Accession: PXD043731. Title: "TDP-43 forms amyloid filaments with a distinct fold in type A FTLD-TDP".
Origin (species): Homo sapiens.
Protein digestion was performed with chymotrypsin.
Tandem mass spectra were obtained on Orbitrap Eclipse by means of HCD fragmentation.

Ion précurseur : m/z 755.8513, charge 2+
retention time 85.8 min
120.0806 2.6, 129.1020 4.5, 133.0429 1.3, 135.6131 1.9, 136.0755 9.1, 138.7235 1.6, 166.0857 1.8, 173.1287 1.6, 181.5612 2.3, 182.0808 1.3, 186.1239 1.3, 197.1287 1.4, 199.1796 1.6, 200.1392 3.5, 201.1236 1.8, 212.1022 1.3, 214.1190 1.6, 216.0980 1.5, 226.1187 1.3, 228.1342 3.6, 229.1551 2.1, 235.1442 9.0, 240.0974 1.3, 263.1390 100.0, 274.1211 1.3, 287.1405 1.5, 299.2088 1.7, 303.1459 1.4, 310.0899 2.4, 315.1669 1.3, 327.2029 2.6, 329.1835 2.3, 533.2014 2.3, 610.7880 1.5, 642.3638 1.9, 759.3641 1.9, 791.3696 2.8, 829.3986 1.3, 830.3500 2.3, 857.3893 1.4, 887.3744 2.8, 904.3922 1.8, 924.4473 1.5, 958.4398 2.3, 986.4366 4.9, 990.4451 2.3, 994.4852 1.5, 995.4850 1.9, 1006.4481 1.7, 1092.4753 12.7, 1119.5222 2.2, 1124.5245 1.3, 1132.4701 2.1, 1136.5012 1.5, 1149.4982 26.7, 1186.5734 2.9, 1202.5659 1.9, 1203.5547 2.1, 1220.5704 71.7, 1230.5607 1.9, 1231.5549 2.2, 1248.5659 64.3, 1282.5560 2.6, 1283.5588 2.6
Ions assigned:
* 166.0857 = y(1)
* 1119.5222 = y(9)
* 263.1390 = b(2)
* 791.3696 = b(6)
* 1092.4753 = b(8)
* 1149.4982 = b(9)
* 1248.5659 = b(10)
* 1132.4701 = b(9)-NH3
* 1230.5607 = b(10)-H2O
* 235.1442 = a(2)
* 1220.5704 = a(10)
* 197.1287 = VP internal
* 120.0806 = imm. F
* 136.0755 = imm. Y
* 1231.5549 = b(10)-H2O isotope
What it could be:
  YVENERWDGVPF (confident, 99%)
PTMs: none | Precursor mass error: -0.5 ppm | Bonds covered: 7 of 11 | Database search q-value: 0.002 | From protein: Glucose-6-phosphate 1-dehydrogenase (G6PD, P11413) | Position in protein: 343-354 | Organism: Homo sapiens | Stretches of unproven order: Y1-V2, N4-R6, W7-D8